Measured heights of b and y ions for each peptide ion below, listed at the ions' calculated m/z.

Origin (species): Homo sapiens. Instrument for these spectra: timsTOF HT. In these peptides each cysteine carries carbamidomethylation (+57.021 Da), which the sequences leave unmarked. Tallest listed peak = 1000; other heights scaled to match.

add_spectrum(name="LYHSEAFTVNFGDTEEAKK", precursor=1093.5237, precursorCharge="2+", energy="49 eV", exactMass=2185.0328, productMz=[1685.8018, 1485.7220, 1481.6696, 1338.6536, 1237.6060, 1162.5527, 1138.5375, 1048.5098, 949.4414, 877.4261, 848.3937, 820.4047, 705.3777, 701.3253, 630.2882, 475.2875, 414.2136], relInt=[392, 418, 468, 392, 583, 544, 557, 874, 468, 1000, 823, 380, 583, 646, 671, 532, 861], ann=["y15", "y13", "b13", "y12", "y11", "b10", "y10", "b9", "b8", "y8", "b7", "y7", "y6", "b6", "b5", "y4", "b3"])

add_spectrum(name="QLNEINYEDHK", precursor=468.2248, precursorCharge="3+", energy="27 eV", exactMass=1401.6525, productMz=[918.4316, 805.3475, 712.3624, 691.3046, 598.3195, 528.2413, 485.2354, 459.7194, 399.1987, 356.1928, 346.1559, 284.1717], relInt=[237, 774, 279, 842, 395, 616, 342, 411, 247, 384, 558, 1000], ann=["y7", "y6", "b6", "y5", "b5", "y4", "b4", "y7^2", "y3", "b3", "y5^2", "y2"])

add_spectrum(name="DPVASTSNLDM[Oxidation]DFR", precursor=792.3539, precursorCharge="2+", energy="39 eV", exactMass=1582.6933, productMz=[1272.5525, 1201.5154, 1114.4834, 1013.4357, 1000.4582, 926.4036, 812.3607, 699.2767, 658.3043, 584.2497, 571.2722, 470.2245, 383.1925, 312.1554], relInt=[185, 268, 232, 202, 208, 232, 548, 458, 643, 292, 303, 274, 232, 1000], ann=["y11", "y10", "y9", "y8", "b10", "y7", "y6", "y5", "b7", "y4", "b6", "b5", "b4", "b3"])

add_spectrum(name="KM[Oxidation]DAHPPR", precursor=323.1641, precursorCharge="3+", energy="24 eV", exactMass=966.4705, productMz=[692.3475, 577.3205, 506.2834, 462.2017, 369.2245, 272.1717], relInt=[762, 889, 952, 540, 1000, 1000], ann=["y6", "y5", "y4", "b4", "y3", "y2"])

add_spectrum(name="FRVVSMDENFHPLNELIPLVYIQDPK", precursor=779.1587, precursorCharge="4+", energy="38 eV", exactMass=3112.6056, productMz=[1362.6260, 1126.5802, 1072.6038, 1070.0382, 1021.5118, 975.5510, 964.9698, 908.4278, 862.4669, 843.9065, 835.4131, 786.8850, 763.3985, 730.3430, 714.4109, 681.8166, 600.3351, 589.3456, 539.7529, 536.8055, 502.3136, 487.2511, 403.2452, 359.1925, 304.1768, 244.1656], relInt=[249, 216, 254, 121, 180, 107, 654, 1000, 367, 523, 166, 263, 192, 115, 139, 328, 293, 201, 166, 189, 98, 219, 104, 136, 192, 98], ann=["b11", "b19^2", "y9", "b18^2", "b17^2", "y8", "b16^2", "b15^2", "y7", "b14^2", "b7", "b13^2", "y6", "b12^2", "y12^2", "b11^2", "y5", "b5", "b9^2", "y9^2", "b4", "y4", "b3", "y3", "b2", "y2"])